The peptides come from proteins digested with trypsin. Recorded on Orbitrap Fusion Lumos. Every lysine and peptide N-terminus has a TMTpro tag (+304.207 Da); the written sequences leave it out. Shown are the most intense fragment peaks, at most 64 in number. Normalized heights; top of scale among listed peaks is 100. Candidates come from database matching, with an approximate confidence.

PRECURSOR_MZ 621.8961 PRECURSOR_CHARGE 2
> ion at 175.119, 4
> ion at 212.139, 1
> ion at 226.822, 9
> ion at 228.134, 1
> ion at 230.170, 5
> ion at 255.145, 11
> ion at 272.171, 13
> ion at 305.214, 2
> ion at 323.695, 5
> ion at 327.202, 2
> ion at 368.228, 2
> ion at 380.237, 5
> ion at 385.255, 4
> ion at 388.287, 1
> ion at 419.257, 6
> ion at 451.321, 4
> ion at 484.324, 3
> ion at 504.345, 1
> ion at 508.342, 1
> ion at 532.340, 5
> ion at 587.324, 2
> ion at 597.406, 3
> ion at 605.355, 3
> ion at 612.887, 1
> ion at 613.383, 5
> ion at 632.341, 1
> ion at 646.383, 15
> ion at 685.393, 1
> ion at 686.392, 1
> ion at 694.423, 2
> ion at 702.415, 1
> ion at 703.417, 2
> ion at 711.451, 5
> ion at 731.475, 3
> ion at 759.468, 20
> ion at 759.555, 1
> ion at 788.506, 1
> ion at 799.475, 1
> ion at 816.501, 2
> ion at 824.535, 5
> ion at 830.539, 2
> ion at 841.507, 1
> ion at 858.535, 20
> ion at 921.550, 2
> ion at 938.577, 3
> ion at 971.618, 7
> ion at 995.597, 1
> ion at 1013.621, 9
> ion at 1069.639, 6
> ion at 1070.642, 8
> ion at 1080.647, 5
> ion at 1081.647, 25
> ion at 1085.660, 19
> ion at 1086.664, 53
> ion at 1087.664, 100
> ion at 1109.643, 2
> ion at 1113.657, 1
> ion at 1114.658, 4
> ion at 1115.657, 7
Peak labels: y1 = 175.119; y2 = 272.171; y3 = 385.255; y4 = 484.324; y5 = 597.406; y6 = 711.451; y7 = 824.535; b1 = 419.257; b2 = 532.340; b3 = 646.383; b4 = 759.468; b5 = 858.535; b6 = 971.618; y2-NH3 = 255.145; y3-NH3 = 368.228; y6-NH3 = 694.423; b5-NH3 = 841.507; a2 = 504.345; a4 = 731.475; a5 = 830.539; precursor-H2O²⁺ = 612.887; precursor-NH3²⁺ = 613.383; internal NLV = 327.202; intact tag = 305.214
Candidate: NINLVIPR
Posterior probability: 99%
Close rivals: nothing close
Mods: only the fixed ones
Formula: C50[13C]7H100N14[15N]2O14
Calculated monoisotopic mass: 1241.7780 Da
Share of listed intensity explained: 33%
Bonds covered: 7 of 7
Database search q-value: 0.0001
Residues whose order the peaks leave open: none